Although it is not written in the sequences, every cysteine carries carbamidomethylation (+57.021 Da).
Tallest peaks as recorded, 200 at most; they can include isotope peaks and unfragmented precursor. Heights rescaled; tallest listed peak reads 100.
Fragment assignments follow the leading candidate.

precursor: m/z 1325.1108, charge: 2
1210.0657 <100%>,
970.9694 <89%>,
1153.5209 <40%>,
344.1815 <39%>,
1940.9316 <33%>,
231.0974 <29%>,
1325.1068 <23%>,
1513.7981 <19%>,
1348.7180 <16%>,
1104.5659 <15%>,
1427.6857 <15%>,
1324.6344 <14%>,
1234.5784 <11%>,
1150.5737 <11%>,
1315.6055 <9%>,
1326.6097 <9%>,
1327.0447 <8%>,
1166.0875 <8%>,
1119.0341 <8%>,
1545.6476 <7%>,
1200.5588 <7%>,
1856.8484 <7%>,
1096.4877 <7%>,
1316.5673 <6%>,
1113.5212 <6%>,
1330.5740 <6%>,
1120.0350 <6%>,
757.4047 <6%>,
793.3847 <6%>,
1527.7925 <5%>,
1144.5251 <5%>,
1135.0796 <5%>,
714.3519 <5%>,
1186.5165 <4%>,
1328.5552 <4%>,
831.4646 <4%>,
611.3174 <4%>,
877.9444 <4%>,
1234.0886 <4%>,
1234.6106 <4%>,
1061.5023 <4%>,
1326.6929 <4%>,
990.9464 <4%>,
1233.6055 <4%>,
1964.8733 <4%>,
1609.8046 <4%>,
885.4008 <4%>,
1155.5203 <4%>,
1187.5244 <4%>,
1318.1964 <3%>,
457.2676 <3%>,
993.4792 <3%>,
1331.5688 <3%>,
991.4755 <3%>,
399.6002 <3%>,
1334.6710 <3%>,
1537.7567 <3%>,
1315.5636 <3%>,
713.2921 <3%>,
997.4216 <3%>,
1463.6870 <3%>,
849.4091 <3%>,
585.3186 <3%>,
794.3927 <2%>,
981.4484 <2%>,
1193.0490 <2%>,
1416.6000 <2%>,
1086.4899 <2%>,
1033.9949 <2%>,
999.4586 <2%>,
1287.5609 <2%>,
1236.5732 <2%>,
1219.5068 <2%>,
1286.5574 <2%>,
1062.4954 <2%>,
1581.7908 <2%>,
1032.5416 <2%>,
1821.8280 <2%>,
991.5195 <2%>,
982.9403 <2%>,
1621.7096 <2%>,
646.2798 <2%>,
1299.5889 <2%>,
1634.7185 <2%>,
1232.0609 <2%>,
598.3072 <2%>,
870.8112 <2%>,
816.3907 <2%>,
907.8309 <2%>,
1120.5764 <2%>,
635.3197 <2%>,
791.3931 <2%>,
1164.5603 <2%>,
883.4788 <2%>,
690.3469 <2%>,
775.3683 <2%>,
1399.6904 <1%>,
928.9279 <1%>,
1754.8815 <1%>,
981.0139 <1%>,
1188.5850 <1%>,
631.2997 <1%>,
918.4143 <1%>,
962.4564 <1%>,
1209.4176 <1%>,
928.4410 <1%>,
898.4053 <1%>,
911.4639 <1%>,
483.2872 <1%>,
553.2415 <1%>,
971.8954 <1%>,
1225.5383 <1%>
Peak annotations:
231.10,y2+ +PD
344.18,y3+ +L
457.27,y4+ +I
585.32,y5+ +Q
714.35,y6+ +E
1186.52,y11+
1315.56,y12+ +E
1416.60,y13+ +T
1545.65,y14+ +E
1856.85,y17+ +PTI
1113.52,y21++
1234.09,y24++ +PGS
793.38,b9+
991.48,b11+ +PT
1104.57,b12+ +I
1233.61,b13+ +E
1334.67,b14+ +T
1463.69,b15+ +E
1821.83,b19+
1153.52,b23++
1210.07,b24++ +L
1225.54,y24-NH3++
775.37,b9-H2O+
1144.53,b23-H2O++
1325.11,precursor++
794.39,b9+ 13C
1187.52,y11+ 13C
1234.61,b13+ 13C
Rank 1: [Gln->pyro-Glu]-QAPGSGPSKPTIETEGDADNEQILPD, probability 99%
Mods: cyclisation to pyroglutamate on the N-terminus | Backbone bonds with an ion: 14 of 25 | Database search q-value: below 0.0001 | Neutral mass: 2648.207 Da | Residues whose order the peaks leave open: Q1-A2, P3-S5, G6-K9, P10-T11, G16-D19, P25-D26

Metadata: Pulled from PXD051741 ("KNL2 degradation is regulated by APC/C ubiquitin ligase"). The sample was prepared from Arabidopsis thaliana. Peptides were produced with trypsin as the protease. The experiment used maXis as its mass spectrometer.